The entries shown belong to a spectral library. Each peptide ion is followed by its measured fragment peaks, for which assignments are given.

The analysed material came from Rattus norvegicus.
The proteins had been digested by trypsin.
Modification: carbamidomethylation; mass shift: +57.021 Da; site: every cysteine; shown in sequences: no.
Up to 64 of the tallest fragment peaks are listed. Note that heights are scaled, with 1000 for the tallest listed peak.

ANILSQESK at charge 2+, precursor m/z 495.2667
107.967:179,129.102:148 y1-H2O,130.086:33 y1-NH3
141.065:105,147.113:60 y1,158.964:87
169.061:82 b2-NH3,173.129:54,186.087:352 b2
200.139:91,201.123:33,216.098:63
234.145:93 y2,254.149:135,266.927:233
284.938:267,299.171:57 b3,345.176:67 y3-H2O
360.914:543,378.924:1000,396.935:164
454.900:70,472.911:235,490.921:63
578.276:141 y5,691.360:105 y6
Estimated probability: 99%